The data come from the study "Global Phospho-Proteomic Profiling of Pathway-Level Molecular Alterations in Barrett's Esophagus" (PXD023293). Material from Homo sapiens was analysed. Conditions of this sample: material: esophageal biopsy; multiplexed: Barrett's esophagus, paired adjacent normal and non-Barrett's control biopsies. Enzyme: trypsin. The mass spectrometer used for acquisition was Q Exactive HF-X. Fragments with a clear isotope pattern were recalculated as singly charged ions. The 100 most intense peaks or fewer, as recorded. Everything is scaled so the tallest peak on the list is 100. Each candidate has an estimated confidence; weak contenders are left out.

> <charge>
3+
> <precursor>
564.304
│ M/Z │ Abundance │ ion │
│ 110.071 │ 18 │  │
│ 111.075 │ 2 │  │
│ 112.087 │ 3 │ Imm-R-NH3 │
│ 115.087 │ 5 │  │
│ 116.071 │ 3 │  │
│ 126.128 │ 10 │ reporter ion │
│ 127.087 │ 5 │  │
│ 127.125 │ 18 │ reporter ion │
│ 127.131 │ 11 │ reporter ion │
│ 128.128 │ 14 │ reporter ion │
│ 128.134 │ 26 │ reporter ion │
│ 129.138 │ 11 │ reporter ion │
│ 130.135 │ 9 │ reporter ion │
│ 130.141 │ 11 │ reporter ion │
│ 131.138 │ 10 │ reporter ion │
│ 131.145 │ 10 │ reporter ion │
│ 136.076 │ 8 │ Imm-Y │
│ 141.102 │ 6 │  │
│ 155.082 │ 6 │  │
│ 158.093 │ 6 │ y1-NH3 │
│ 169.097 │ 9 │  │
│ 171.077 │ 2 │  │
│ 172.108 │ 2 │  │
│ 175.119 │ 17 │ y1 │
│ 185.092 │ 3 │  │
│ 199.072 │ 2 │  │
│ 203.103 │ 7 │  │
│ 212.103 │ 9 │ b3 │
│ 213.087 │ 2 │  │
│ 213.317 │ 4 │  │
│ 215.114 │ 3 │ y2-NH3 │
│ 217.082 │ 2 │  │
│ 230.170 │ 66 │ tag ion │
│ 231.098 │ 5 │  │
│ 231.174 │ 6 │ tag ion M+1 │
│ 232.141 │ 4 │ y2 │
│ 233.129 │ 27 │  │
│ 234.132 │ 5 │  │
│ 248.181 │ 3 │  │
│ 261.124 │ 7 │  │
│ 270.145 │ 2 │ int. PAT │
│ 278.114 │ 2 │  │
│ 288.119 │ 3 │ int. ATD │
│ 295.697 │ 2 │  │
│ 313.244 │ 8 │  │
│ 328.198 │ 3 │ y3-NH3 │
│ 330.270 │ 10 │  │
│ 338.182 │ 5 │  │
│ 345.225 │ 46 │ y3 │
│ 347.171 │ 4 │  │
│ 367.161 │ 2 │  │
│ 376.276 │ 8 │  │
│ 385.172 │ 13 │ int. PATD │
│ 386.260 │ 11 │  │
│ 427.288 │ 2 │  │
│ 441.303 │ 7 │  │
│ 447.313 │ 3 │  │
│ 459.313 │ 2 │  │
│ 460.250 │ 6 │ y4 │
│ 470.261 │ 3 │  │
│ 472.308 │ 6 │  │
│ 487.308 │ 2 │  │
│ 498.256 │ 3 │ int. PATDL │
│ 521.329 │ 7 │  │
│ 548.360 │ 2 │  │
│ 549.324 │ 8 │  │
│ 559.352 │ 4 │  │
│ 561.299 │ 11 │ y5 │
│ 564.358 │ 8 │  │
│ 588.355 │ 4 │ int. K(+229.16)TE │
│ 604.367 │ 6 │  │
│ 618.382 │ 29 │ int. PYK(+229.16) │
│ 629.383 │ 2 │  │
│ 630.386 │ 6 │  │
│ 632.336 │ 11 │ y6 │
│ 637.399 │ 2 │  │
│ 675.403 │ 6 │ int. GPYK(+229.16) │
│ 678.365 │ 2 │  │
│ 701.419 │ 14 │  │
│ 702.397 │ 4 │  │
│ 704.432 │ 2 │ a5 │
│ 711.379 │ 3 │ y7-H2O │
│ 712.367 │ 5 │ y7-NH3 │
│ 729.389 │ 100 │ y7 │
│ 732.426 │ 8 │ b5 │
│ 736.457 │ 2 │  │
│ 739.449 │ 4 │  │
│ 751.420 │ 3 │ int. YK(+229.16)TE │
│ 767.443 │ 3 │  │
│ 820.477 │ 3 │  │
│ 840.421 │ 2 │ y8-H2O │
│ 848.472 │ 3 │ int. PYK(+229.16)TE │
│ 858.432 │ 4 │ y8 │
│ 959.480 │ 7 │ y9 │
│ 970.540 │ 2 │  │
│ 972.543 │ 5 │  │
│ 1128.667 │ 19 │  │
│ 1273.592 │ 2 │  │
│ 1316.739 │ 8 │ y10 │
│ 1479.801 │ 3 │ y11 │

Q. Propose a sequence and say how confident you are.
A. GGPYK(+229.16)TEPATDLGR
Confidence: 99%